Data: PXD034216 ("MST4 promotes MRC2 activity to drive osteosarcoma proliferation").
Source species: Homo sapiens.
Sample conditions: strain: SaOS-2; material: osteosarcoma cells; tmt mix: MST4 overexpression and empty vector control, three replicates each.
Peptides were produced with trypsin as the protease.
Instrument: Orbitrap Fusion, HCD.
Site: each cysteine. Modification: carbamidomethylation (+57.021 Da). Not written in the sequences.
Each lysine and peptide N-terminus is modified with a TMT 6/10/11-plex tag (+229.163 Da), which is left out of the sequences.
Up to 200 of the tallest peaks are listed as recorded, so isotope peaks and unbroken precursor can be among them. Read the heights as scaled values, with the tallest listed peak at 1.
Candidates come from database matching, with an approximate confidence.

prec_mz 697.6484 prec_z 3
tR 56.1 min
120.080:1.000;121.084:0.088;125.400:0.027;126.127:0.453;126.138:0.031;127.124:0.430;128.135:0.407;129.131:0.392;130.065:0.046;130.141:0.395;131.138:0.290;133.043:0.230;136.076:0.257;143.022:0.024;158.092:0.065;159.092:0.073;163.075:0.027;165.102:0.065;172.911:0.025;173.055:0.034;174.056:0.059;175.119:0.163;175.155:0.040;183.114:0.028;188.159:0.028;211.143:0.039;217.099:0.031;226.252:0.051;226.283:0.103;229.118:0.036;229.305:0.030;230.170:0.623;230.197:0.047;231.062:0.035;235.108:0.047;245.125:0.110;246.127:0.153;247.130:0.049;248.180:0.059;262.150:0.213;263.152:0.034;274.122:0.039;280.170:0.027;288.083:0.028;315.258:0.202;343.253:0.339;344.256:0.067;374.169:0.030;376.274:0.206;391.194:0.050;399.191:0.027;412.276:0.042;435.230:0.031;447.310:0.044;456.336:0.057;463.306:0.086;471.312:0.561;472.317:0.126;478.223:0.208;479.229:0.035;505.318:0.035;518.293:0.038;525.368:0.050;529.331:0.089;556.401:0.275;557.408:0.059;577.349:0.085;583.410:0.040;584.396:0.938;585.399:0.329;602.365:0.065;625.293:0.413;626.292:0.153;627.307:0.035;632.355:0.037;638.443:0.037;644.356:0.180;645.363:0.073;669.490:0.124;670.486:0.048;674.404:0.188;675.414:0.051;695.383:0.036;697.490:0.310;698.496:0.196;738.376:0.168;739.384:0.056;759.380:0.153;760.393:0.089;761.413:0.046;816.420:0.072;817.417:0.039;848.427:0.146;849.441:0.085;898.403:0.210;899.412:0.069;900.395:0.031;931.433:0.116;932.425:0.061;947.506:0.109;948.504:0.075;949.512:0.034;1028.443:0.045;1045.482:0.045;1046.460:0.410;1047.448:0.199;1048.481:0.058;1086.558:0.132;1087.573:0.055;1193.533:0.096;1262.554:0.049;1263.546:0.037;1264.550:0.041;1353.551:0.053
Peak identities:
  175.119 y1 +R
  262.150 y2 +S
  391.194 y3 +E
  478.223 y4 +S
  625.293 y5 +F
  738.376 y6 +I
  898.403 y7 +C
  1045.482 y8 +F
  343.253 b1 +I
  529.331 b2 +W
  644.356 b3 +D
  759.380 b4 +D
  816.420 b5 +G
  931.433 b6 +D
  1046.460 b7 +D
  1193.533 b8 +F
  1353.551 b9 +C
  158.092 y1-NH3
  245.125 y2-NH3
  374.169 y3-NH3
  1028.443 b7-H2O
  315.258 a1
  173.055 int(DG)
  231.062 int(DD)
  235.108 int(FS)
  246.127 int(CI-CO)
  274.122 int(CI)
  288.083 int(DDG)
  120.080 imm(F)
  133.043 imm(C(cam))
  159.092 imm(W)
  230.170 whole tag
  126.127 reporter
  127.124 reporter
  128.135 reporter
  129.131 reporter
  130.141 reporter
  131.138 reporter
  121.084 imm(F) isotope
  247.130 int(CI-CO) isotope
  263.152 y2 isotope
  344.256 b1 isotope
  479.229 y4 isotope
  626.292 y5 isotope
  645.363 b3 isotope
  739.384 y6 isotope
  817.417 b5 isotope
  899.412 y7 isotope
Suggested sequence: IWDDGDDFCIFSESR, very strong
Modified residues: only the fixed ones
Explained intensity: 57%
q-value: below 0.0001
Species: Homo sapiens